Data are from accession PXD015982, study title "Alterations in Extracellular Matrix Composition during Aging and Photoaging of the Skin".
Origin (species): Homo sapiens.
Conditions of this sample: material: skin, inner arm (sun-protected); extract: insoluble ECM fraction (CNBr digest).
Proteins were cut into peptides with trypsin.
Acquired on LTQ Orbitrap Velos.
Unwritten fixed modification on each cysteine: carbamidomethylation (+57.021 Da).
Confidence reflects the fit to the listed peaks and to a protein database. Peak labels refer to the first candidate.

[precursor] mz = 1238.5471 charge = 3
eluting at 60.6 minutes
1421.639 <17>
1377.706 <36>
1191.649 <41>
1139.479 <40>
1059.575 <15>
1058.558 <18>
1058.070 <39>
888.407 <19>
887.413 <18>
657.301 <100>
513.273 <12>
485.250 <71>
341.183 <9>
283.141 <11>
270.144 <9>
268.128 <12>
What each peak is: 485.250 = y3 +FYR, 657.301 = y5 +GD, 1139.479 = y9, 283.141 = b3 +GPQ, 887.413 = b10, 268.128 = int(GPP[+15.9949]), 341.183 = int(PGVS)
Proposed peptide: GPQGHQGPAGPP[+15.9949]GPP[+15.9949]GP[+15.9949]PGPPGVSGGGYDFGYDGDFYR (less likely, 10%); else GPQGHQGPAGP[+15.9949]P[+15.9949]GPPGPP[+15.9949]GPPGVSGGGYDFGYDGDFYR (less likely, 10%); else GPQGHQGPAGP[+15.9949]P[+15.9949]GPPGPPGPP[+15.9949]GVSGGGYDFGYDGDFYR (less likely, 10%)
Positional isomers that this scan does not fully resolve.
Measured neutral mass: 3712.619 Da